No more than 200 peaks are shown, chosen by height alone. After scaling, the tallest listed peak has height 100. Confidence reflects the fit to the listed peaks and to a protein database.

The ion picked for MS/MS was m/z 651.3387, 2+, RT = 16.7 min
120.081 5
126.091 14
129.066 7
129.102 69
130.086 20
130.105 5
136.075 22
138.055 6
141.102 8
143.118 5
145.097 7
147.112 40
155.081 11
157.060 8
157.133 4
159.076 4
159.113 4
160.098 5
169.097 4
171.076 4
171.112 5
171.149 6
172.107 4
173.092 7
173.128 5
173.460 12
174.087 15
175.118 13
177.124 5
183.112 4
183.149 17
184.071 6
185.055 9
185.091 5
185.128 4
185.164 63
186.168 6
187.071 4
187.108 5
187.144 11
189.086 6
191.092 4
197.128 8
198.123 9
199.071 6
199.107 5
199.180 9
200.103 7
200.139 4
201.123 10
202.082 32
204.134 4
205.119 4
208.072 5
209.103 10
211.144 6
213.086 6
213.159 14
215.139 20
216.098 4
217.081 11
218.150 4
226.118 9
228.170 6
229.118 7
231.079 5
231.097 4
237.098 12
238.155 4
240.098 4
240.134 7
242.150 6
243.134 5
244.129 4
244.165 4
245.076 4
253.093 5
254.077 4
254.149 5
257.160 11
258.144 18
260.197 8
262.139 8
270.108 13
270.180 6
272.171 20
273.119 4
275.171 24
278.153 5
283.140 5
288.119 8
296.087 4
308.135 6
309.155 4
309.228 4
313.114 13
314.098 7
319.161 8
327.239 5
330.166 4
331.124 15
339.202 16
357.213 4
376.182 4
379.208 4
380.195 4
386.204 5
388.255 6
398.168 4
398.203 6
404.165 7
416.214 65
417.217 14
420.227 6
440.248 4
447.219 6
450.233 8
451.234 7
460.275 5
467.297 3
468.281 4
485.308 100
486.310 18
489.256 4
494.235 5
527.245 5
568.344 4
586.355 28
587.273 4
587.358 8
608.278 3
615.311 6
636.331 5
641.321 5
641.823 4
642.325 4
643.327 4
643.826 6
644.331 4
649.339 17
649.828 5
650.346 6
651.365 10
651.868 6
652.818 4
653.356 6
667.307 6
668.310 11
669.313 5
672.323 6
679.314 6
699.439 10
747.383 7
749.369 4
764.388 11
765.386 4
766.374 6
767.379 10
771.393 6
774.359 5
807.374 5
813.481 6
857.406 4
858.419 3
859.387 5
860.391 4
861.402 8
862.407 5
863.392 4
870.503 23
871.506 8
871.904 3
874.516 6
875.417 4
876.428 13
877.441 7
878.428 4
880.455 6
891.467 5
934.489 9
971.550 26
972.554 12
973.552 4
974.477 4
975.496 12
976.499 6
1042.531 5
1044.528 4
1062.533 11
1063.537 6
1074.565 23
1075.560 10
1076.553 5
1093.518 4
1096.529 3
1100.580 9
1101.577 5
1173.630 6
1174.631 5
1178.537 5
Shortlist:
1. NSETGNLTPIQK: almost certain
Precursor mass error: +0.4 ppm
Backbone bonds with an ion: 10 of 11
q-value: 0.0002
Neutral mass: 1300.663 Da
Order not shown by the fragments: N1-S2
Annotated peaks: 147.112 is y(1), 275.171 is y(2), 388.255 is y(3), 485.308 is y(4), 586.355 is y(5), 699.439 is y(6), 813.481 is y(7), 870.503 is y(8), 971.550 is y(9), 202.082 is b(2), 331.124 is b(3), 129.102 is y(1)-H2O, 130.086 is y(1)-NH3, 257.160 is y(2)-H2O, 258.144 is y(2)-NH3, 467.297 is y(4)-H2O, 468.281 is y(4)-NH3, 568.344 is y(5)-H2O, 184.071 is b(2)-H2O, 185.055 is b(2)-NH3, 313.114 is b(3)-H2O, 314.098 is b(3)-NH3, 174.087 is a(2), 270.108 is int ETG-H2O, 273.119 is int TGN, 288.119 is int ETG, 339.202 is int PIQ, 386.204 is int TGNL, 440.248 is int TPIQ, 130.105 is y(1)-H2O 13C, 486.310 is y(4) 13C, 587.358 is y(5) 13C, 871.506 is y(8) 13C, 972.554 is y(9) 13C, 973.552 is y(9) 13C2

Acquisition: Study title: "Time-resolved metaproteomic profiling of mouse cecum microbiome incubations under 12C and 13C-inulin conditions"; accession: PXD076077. The protease used was trypsin. Acquisition details: instrument Orbitrap Fusion, fragmentation HCD.